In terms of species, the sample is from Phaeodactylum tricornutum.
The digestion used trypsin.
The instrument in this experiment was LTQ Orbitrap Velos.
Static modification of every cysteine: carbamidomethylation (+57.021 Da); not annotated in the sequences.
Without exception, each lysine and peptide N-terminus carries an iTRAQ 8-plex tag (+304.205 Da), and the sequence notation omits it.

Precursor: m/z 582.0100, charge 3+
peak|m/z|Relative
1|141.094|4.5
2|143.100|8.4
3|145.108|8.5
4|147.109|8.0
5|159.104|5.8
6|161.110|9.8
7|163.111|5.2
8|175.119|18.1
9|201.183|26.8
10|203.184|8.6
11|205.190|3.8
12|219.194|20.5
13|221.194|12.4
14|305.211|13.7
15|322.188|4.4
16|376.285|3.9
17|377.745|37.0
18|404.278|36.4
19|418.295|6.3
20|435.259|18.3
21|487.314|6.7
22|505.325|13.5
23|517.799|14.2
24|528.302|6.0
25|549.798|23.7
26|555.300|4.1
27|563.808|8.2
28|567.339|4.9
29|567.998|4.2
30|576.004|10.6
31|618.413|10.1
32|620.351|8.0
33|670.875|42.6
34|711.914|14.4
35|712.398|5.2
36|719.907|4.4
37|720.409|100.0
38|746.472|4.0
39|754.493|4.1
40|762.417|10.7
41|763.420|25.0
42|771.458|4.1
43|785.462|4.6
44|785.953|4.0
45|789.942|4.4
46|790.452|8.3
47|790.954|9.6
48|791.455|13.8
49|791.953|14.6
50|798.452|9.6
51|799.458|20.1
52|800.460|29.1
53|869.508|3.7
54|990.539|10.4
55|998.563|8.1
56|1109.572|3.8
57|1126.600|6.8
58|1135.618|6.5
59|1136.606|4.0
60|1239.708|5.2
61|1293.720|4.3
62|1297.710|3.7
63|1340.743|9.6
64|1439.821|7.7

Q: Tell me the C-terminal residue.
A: R (arginine).

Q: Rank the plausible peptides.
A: {"VTLQEDKFR": "99%"}

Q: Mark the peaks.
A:
* 670.875 = y8²⁺
* 377.745 = y3²⁺
* 404.278 = b1
* 435.259 = y4²⁺
* 175.119 = y1
* 711.914 = b7²⁺
* 305.211 = whole tag
* 505.325 = b2
* 576.004 = precursor-H2O³⁺
* 990.539 = b6
* 618.413 = b3
* 1340.743 = y8
* 563.808 = y6²⁺
* 998.563 = y5
* 620.351 = y7²⁺
* 1126.600 = y6
* 487.314 = b2-H2O
* 1239.708 = y7
* 785.462 = b8²⁺
* 322.188 = y2
* 555.300 = y6-NH3²⁺
* 754.493 = y3
* 746.472 = b4
* 376.285 = a1
* 1109.572 = y6-NH3
* 869.508 = y4

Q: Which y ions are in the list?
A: y1, y2, y3, y4, y5, y6, y7 and y8.

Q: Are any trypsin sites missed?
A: Yes: after K7 (1 in all).